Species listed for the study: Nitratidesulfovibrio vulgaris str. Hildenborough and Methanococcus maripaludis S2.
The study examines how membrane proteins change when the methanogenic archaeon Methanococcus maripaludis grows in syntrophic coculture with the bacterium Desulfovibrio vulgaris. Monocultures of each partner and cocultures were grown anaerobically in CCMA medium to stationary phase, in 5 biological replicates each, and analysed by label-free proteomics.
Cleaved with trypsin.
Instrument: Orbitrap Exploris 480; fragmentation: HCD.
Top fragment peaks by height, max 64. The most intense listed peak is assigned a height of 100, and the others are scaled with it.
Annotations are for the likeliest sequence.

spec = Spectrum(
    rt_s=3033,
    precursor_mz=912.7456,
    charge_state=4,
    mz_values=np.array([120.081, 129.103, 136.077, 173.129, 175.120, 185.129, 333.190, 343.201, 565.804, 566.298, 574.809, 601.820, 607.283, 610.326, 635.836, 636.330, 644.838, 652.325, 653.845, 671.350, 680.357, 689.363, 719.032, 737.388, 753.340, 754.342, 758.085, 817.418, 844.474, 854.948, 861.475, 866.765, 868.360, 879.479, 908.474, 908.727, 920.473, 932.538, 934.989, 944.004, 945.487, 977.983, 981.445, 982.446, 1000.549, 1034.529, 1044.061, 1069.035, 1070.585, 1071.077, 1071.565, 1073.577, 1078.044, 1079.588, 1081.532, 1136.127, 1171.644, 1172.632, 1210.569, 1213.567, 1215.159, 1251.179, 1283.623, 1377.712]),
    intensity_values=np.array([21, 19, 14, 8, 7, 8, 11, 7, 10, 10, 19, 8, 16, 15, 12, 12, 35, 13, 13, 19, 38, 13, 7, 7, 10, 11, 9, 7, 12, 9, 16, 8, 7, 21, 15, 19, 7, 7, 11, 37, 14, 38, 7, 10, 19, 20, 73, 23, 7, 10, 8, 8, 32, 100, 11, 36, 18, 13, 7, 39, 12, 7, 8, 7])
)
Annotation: 175.120 [y(1) +R]; 333.190 [y(3) +SA]; 689.363 [y(6) +LQD]; 817.418 [y(7) +Q]; 945.487 [y(8) +Q]; 1073.577 [y(9) +K]; 879.479 [y(15)++]; 944.004 [y(16)++ +E]; 1000.549 [y(17)++ +I]; 1044.061 [y(18)++ +S]; 1079.588 [y(19)++ +A]; 1136.127 [y(20)++ +I]; 1171.644 [y(21)++ +A]; 1215.159 [y(22)++ +S]; 932.538 [b(8)]; 574.809 [b(10)++ +TD]; 610.326 [b(11)++ +A]; 653.845 [b(12)++ +S]; 1377.712 [b(13) +A]; 671.350 [y(6)-H2O]; 1070.585 [y(19)-H2O++]; 1071.077 [y(19)-NH3++]; 844.474 [b(7)-NH3]; 565.804 [b(10)-H2O++]; 566.298 [b(10)-NH3++]; 601.820 [b(11)-NH3++]; 644.838 [b(12)-H2O++]; 680.357 [b(13)-H2O++]; 737.388 [b(14)-NH3++]; 185.129 [IA internal]; 343.201 [ASAI internal]
Sequence: QQLQHIIATDASAIASIESNIEKLKQQLQDSAR, 99%
Modified residues: none | Elemental formula: C155H263N47O54 | Calculated mass: 3646.9279 Da | Precursor error: +7.0 ppm | Backbone bonds with an ion: 16 of 32 | Residues the ladder does not order: Q1-A8, T9-D10, S19-L24, L28-D30, S31-A32